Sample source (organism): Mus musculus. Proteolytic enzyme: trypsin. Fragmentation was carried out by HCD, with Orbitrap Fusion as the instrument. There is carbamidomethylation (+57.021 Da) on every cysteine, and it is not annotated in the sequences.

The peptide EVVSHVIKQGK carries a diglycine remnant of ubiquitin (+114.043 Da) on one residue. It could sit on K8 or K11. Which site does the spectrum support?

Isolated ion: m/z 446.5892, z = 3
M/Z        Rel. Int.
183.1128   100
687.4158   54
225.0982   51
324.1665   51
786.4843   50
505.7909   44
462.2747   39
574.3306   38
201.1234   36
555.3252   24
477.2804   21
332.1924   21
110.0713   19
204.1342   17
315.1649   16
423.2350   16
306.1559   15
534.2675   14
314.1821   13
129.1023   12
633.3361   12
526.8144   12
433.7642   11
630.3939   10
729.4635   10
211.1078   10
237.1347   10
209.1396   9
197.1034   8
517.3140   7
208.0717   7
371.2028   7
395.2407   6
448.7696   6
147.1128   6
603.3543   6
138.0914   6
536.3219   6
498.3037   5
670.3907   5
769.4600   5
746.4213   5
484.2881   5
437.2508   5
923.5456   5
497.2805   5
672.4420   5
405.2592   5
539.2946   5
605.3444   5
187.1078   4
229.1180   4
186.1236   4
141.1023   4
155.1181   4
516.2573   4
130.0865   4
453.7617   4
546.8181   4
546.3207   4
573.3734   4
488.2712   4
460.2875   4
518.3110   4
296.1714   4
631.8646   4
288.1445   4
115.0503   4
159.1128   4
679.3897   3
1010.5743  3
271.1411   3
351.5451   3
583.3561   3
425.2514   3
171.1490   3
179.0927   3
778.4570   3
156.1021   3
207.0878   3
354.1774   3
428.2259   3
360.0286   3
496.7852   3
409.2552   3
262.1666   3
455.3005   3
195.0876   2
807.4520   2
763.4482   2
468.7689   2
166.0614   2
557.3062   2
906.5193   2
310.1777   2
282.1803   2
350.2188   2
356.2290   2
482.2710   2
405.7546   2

The peptide is EVVSHVIK[+114.0429]QGK; the site is K8. Ion evidence (y1 at 147.1128, y2 at 204.1342 and y3 at 332.1924) fits K8, not K11.

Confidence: 99%
Fragment matches: y1 147.1128, y2 204.1342, y3 332.1924, y4 574.3306, y5 687.4158, y6 786.4843, y7 923.5456, y7++ 462.2747, y8 1010.5743, y8++ 505.7909, y9++ 555.3252, b2 229.1180, y1-H2O 129.1023, y1-NH3 130.0865, y2-H2O 186.1236, y2-NH3 187.1078, y3-H2O 314.1821, y3-NH3 315.1649, y4-NH3 557.3062, y5-NH3 670.3907, y6-NH3 769.4600, y7-NH3 906.5193, y7-NH3++ 453.7617, y8-H2O++ 496.7852, y8-NH3++ 497.2805, y9-H2O++ 546.3207, b2-H2O 211.1078, b3-H2O 310.1777, b5-H2O 534.2675, b6-H2O 633.3361, b7-H2O 746.4213, a2 201.1234, int SH-CO 197.1034, int SH-H2O 207.0878, int HV-CO 209.1396, int SH 225.0982, int HV 237.1347, int VSH-H2O 306.1559, int VSH 324.1665, int HVI 350.2188, int IK[+114.0429] 356.2290, int K[+114.0429]Q 371.2028, int VVSH 423.2350, int K[+114.0429]QG 428.2259, int SHVI 437.2508, int VIK[+114.0429] 455.3005, int IK[+114.0429]Q 484.2881, int VIK[+114.0429]Q 583.3561, H immonium 110.0713, y9-H2O++ isotope 546.8181